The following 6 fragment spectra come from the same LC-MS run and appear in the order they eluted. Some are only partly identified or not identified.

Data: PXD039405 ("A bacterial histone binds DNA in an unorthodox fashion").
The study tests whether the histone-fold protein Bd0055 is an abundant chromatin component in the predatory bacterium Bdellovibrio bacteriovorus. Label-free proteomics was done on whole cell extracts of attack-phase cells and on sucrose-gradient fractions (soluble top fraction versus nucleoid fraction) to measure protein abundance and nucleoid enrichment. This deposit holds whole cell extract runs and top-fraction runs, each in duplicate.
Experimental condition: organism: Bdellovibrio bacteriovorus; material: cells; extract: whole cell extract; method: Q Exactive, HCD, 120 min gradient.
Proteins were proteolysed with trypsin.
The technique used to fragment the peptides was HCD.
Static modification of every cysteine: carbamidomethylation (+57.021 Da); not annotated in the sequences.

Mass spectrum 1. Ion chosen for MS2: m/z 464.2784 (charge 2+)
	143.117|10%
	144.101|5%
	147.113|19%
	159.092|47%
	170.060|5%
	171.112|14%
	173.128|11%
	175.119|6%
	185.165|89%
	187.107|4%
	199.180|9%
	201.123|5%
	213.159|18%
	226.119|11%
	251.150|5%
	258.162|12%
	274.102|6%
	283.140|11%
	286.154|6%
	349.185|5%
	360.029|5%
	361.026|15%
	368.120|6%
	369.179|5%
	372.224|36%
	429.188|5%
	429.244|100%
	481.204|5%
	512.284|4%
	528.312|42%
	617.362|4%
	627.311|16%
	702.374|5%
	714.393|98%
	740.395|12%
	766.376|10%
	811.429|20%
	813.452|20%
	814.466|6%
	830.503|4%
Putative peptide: IVWVGPQK via the M+1 peak, probability 99%
Identified fragments: 147.113 y1, 159.092 W immonium, 185.165 a2, 213.159 b2, 226.119 internal PQ, 258.162 internal VW-CO, 283.140 internal GPQ, 286.154 internal VW, 349.185 y6-NH3++, 372.224 y3, 429.244 y4, 528.312 y5, 714.393 y6, 813.452 y7

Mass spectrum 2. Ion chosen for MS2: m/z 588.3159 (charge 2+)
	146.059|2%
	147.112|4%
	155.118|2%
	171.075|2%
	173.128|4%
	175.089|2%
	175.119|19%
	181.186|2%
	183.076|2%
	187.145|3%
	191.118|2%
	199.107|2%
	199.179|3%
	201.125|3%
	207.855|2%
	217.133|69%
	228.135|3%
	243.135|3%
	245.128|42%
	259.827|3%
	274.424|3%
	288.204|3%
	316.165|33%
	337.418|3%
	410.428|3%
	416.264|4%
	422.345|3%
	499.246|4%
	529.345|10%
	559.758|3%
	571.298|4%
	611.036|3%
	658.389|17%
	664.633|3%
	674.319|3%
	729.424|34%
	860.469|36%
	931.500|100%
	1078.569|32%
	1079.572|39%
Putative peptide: PFAMAELQIR, probability 99%
Identified fragments: 175.119 y1, 217.133 a2, 243.135 internal EL, 245.128 b2, 288.204 y2, 316.165 b3, 416.264 y3, 529.345 y4, 658.389 y5, 729.424 y6, 860.469 y7, 931.500 y8, 1078.569 y9, 1079.572 y9 isotope

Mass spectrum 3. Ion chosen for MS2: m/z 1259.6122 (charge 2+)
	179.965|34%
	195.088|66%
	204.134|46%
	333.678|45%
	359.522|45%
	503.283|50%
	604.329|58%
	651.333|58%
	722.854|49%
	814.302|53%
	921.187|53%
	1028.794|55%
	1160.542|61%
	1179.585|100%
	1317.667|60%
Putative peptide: GHLDNISNNM(+15.99)LLGADNAFTGEIGK via the M+1 peak, probability 55%
Identified fragments: 195.088 b2, 204.134 y2, 503.283 y5, 604.329 y6

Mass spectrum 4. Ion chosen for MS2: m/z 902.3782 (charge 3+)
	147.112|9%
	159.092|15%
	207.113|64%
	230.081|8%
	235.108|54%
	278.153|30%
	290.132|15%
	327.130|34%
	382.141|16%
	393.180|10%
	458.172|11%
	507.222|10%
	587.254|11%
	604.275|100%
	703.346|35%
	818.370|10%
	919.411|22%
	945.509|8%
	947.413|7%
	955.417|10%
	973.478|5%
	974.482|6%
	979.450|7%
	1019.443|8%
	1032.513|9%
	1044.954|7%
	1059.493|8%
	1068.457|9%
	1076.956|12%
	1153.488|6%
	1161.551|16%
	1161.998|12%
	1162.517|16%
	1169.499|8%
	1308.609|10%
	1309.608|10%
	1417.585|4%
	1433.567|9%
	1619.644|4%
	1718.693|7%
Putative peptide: AYM(+15.99)WDQSGMGDHFEITDVPNDMK via the M+2 peak, probability 90%
Identified fragments: 147.112 y1, 159.092 W immonium, 207.113 a2, 235.108 b2, 278.153 y2, 327.130 internal PND, 382.141 b3, 393.180 y3, 458.172 internal PNDM, 507.222 y4, 587.254 y5-NH3, 604.275 y5, 703.346 y6, 818.370 y7, 919.411 y8, 1032.513 y9, 1068.457 y19++, 1161.551 y10, 1308.609 y11, 1309.608 y11 isotope

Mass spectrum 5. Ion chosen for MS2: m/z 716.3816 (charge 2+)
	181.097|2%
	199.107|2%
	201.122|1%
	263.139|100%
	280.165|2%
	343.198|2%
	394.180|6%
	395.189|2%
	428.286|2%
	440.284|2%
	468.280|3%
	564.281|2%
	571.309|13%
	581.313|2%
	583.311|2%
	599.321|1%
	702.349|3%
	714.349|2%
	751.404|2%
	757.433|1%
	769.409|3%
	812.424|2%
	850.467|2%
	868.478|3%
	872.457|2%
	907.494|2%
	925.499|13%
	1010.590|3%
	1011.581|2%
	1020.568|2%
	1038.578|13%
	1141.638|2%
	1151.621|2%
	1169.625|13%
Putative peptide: KVDIDPTVGLMPF, probability 99%
Identified fragments: 181.097 internal PT-H2O, 199.107 internal PT, 201.122 internal TV, 263.139 y2, 343.198 b3, 394.180 y3, 468.280 internal PTVGL, 564.281 y5, 571.309 b5, 599.321 internal PTVGLM, 751.404 b7-H2O, 769.409 b7, 850.467 b8-H2O, 868.478 b8, 907.494 b9-H2O, 925.499 b9, 1010.590 a10, 1020.568 b10-H2O, 1038.578 b10, 1151.621 b11-H2O, 1169.625 b11

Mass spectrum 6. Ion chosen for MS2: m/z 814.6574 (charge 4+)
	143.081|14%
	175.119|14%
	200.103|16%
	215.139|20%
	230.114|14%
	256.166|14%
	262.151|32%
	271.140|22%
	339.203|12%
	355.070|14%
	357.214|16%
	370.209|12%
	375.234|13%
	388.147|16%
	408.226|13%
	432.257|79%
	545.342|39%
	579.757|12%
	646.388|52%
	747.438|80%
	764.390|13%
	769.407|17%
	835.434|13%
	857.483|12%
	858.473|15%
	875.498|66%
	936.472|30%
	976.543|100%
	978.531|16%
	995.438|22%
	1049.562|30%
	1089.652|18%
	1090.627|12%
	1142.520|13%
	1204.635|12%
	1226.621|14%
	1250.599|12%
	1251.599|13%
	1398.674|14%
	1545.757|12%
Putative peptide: AAITADAIAEHADFFSFGTNDLTQTTLGLSR via the M+1 peak, probability 90%
Identified fragments: 143.081 b2, 175.119 y1, 215.139 internal IT, 230.114 internal TQ, 256.166 b3, 262.151 y2, 339.203 b4-H2O, 357.214 b4, 375.234 y3, 388.147 internal GTND, 432.257 y4, 545.342 y5, 646.388 y6, 747.438 y7, 857.483 y8-H2O, 858.473 y8-NH3, 875.498 y8, 976.543 y9, 1250.599 b13, 1251.599 b13 isotope